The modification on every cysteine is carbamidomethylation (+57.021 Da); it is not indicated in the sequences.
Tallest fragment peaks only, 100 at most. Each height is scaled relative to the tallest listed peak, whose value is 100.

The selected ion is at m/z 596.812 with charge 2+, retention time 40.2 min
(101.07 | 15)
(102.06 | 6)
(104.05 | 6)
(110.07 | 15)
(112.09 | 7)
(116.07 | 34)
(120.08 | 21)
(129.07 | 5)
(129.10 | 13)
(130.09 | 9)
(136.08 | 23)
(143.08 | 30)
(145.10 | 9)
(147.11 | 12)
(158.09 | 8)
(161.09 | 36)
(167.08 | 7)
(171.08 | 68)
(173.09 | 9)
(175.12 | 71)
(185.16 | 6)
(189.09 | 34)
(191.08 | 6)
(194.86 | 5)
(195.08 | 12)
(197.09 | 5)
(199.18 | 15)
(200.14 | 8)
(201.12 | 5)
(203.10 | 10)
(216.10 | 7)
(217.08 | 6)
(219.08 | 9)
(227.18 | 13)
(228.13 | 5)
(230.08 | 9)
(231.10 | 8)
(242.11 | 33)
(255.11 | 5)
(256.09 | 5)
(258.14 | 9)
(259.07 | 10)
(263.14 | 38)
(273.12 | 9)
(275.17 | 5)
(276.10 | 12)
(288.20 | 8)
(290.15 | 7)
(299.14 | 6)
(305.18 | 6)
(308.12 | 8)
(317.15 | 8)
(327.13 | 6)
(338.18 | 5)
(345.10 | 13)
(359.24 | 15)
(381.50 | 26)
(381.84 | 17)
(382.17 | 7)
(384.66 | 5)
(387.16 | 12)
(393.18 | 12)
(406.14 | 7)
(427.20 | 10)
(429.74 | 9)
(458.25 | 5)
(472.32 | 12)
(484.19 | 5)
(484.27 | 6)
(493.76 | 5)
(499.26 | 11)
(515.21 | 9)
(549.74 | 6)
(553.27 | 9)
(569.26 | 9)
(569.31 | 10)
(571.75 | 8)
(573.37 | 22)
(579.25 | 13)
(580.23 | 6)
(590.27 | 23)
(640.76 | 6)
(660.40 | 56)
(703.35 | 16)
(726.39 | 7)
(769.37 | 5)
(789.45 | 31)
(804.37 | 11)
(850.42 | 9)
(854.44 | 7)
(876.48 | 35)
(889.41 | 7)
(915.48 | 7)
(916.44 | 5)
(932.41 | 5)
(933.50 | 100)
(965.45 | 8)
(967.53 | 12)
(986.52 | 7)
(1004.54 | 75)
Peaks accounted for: [(933.50, "y9"), (1004.54, "y10"), (175.12, "y1"), (171.08, "b2-H2O"), (660.40, "y6"), (161.09, "a2"), (876.48, "y8"), (189.09, "b2"), (242.11, "b3-H2O"), (789.45, "y7"), (573.37, "y5"), (359.24, "y3"), (101.07, "internal-AG-CO"), (472.32, "y4"), (173.09, "internal-TA"), (145.10, "internal-TA-CO"), (429.74, "y8-H2O++"), (515.21, "b6-H2O"), (317.15, "b4"), (158.09, "y1-NH3"), (288.20, "y2"), (112.09, "Imm-R-NH3"), (216.10, "internal-AGS"), (986.52, "y10-H2O"), (915.48, "y9-H2O"), (217.08, "internal-SE"), (102.06, "Imm-E"), (299.14, "b4-H2O"), (458.25, "y9-H2O++"), (129.07, "internal-AG"), (493.76, "y10-H2O++")]
Match: STAGSESTLALR (confidence 0.99)
Mods: none
Formula: C48H85N15O20
Intensity explained: 50%
Bond coverage: 10 of 11
Organism: Homo sapiens

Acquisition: The biological material was derived from Homo sapiens. The peptide ions were fragmented by HCD.